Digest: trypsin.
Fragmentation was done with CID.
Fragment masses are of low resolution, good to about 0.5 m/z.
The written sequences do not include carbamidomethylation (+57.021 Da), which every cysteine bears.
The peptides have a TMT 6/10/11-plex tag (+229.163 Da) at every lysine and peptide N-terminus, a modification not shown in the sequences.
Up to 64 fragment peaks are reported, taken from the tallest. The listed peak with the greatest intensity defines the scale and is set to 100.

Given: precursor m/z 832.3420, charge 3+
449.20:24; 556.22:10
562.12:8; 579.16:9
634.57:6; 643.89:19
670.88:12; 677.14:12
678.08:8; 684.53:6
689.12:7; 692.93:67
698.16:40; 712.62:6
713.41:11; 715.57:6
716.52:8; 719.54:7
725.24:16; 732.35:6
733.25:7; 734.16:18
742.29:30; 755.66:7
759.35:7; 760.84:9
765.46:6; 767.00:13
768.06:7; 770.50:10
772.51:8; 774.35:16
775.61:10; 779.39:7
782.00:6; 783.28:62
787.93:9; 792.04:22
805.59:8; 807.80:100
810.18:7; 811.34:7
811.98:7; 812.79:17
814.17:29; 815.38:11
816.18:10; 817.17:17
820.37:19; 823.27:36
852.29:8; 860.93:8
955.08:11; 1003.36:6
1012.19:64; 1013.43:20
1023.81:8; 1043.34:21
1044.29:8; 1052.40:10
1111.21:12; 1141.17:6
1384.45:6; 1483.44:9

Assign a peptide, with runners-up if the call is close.
#1 EDEEES(+79.97)LNEVGYDDIGGCR [99%]

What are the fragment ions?
- y4, 449.20
- y10(2+), 556.22
- y5, 562.12
- b9-H3PO4(2+), 643.89
- y6, 677.14
- b9(2+), 692.93
- y13-H2O(2+), 725.24
- b4, 732.35
- b10-H2O(2+), 733.25
- y13(2+), 734.16
- b10(2+), 742.29
- b11(2+), 770.50
- y7, 792.04
- b12(2+), 852.29
- y8, 955.08
- b16-H3PO4(2+), 1003.36
- y9, 1012.19
- b15(2+), 1023.81
- b7-H3PO4 or b16-H2O(2+), 1043.34
- b16(2+), 1052.40
- y10, 1111.21
- b7, 1141.17
- b9, 1384.45
- b10, 1483.44

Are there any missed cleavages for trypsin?
The peptide contains none.

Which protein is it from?
Transitional endoplasmic reticulum ATPase (Vcp, Q01853), residues 192 to 210.

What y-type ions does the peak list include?
y4, y5, y6, y7, y8, y9, y10 and y13.